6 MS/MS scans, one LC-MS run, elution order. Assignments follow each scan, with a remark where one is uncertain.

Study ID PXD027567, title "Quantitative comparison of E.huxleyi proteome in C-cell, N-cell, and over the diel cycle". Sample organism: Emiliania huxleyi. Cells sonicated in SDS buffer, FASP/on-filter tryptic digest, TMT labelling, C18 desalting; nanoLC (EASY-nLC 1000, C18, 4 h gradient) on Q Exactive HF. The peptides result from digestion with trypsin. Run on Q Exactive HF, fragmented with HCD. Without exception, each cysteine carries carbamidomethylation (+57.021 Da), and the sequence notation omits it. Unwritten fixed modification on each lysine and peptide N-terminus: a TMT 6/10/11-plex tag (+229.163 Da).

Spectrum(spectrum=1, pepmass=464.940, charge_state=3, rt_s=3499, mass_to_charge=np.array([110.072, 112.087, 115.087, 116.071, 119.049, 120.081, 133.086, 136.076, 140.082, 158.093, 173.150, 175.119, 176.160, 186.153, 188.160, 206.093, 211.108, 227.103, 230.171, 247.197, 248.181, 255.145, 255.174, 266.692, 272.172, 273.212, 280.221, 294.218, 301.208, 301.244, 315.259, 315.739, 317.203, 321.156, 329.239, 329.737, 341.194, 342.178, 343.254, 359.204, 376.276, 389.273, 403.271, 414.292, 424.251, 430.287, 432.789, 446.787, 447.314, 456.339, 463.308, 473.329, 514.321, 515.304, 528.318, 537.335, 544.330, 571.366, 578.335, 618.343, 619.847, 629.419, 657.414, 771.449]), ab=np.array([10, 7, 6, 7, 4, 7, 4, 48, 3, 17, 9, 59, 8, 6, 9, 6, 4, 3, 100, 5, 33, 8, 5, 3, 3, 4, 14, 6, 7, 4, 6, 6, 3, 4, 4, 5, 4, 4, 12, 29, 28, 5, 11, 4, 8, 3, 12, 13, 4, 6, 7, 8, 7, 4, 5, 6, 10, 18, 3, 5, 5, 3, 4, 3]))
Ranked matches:
- KAFSYYR, 0.85
Mods: only the fixed ones; Elemental formula: C61[13C]8H103N13[15N]2O15; Theoretical neutral mass: 1391.7967 Da; Bond coverage: 6 of 6; Protein: Photosystem I assembly protein Ycf3 (ycf3, Q4G394); Order not shown by the fragments: none
Fragment annotation:
tag ion: 230.171
y1: 175.119
immonium Y: 136.076
y1-NH3: 158.093
b4++: 446.787
b3++: 403.271
immonium F: 120.081
immonium R-NH3: 112.087
b1++: 294.218
b2++: 329.737
b5++: 528.318
y2-NH3: 321.156

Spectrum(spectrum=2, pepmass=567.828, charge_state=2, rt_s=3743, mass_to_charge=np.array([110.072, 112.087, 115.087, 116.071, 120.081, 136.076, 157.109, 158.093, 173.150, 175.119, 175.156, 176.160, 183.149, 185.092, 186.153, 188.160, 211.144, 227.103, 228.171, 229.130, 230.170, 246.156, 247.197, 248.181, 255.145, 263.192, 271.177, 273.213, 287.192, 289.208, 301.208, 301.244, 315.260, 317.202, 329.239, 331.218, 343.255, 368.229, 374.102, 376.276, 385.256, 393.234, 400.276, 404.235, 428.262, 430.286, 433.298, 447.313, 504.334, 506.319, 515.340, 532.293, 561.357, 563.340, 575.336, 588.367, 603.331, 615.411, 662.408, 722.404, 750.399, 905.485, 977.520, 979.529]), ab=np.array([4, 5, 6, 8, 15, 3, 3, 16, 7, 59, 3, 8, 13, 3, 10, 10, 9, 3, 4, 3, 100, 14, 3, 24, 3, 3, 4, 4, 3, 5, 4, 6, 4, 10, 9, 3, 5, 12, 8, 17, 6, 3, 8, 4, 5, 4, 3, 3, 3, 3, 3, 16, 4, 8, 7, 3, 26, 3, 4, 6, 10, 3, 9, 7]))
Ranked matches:
- SSQAFPLR, 0.80
Fragment annotation:
tag ion: 230.170
y1: 175.119
b4: 603.331
y1-NH3: 158.093
b3: 532.293
immonium F: 120.081
y3-NH3: 368.229
b5: 750.399
b1: 317.202
a4: 575.336
y3: 385.256
a5: 722.404
immonium R-NH3: 112.087
a1: 289.208
y2-NH3: 271.177
b2: 404.235
y1-H2O: 157.109

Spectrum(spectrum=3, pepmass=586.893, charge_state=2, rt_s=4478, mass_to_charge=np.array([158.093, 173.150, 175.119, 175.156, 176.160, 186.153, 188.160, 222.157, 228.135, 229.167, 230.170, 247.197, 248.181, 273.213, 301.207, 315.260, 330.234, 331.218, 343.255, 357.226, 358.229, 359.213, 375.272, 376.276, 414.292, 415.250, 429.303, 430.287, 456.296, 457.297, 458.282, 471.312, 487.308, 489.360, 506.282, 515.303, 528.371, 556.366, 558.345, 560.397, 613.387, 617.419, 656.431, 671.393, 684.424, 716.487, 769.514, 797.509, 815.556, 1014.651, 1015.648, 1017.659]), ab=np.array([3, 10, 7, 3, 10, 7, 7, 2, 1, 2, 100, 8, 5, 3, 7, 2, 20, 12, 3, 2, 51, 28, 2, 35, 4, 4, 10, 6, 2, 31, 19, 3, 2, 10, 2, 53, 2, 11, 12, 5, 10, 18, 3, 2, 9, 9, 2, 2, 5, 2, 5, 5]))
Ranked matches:
- QVVGAIK, 0.95
Mods: only the fixed ones; Elemental formula: C48[13C]8H99N11[15N]2O13; Theoretical neutral mass: 1171.7694 Da; Bond coverage: 6 of 6; Protein: Uroporphyrinogen decarboxylase (UROD1, R1G0H9); Order not shown by the fragments: none
Fragment annotation:
tag ion: 230.170
b1: 358.229
y1: 376.276
b2: 457.297
a1: 330.234
y4: 617.419
b3: 556.366
y2: 489.360
b4: 613.387
a2: 429.303
b5: 684.424
y5: 716.487
y3: 560.397
y6: 815.556
a5: 656.431
b6: 797.509
a3: 528.371
a6: 769.514
VGA internal: 228.135

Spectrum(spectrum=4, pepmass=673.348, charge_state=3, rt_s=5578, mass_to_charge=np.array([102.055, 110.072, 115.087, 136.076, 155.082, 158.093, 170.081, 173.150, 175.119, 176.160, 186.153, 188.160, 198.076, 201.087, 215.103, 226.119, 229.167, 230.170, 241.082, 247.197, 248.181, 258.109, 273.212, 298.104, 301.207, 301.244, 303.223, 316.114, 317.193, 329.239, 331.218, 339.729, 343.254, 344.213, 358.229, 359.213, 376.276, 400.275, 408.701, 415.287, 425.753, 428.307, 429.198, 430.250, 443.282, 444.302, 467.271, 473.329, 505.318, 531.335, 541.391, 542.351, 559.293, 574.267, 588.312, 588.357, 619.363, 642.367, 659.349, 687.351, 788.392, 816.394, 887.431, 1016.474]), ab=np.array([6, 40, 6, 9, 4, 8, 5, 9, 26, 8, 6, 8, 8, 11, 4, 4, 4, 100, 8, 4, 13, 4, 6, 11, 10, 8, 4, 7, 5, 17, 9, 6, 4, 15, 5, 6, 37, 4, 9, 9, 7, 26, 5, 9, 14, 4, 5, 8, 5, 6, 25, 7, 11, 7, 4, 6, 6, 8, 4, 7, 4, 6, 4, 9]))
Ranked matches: no confident match

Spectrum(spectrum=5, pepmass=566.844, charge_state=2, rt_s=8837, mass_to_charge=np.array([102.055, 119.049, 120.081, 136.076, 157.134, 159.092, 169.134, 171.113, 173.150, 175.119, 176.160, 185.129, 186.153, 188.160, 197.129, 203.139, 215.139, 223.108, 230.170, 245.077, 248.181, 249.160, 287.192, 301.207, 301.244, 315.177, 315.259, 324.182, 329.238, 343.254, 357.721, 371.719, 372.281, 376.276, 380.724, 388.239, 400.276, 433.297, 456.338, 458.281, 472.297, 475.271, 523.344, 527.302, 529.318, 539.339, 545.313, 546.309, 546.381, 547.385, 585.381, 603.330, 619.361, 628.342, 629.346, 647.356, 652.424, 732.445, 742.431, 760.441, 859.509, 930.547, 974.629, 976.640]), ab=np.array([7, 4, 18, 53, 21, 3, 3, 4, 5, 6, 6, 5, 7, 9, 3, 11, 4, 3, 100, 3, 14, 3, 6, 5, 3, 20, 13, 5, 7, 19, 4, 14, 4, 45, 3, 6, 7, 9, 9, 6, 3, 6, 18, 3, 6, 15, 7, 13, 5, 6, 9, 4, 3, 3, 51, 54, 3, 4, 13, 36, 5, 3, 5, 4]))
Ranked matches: unknown

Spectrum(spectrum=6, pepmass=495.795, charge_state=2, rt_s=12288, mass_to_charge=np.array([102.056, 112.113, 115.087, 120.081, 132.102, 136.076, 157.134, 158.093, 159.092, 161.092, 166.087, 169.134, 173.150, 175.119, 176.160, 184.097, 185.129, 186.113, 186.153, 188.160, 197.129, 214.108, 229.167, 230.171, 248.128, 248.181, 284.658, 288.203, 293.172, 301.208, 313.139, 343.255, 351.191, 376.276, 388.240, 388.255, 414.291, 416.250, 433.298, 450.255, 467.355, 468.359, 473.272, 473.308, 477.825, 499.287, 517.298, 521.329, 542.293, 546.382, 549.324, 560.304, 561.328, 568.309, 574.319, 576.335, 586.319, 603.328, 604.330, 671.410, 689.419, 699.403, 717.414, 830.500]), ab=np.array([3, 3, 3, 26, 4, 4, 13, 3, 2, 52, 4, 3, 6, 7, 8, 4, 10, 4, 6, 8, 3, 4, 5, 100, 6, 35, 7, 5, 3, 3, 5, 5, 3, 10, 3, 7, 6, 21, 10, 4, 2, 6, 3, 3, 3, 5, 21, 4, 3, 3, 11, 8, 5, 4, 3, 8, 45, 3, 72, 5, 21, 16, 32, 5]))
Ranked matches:
- WTSLLAA, 0.55
Fragment annotation:
tag ion: 230.171
b3: 604.330
y2: 161.092
b3-H2O: 586.319
b4: 717.414
b1: 416.250
b2: 517.298
a4: 689.419
b4-H2O: 699.403
LA-CO internal: 157.134
LA internal: 185.129
a3: 576.335
a1: 388.255
b5: 830.500
b2-H2O: 499.287
immonium W: 159.092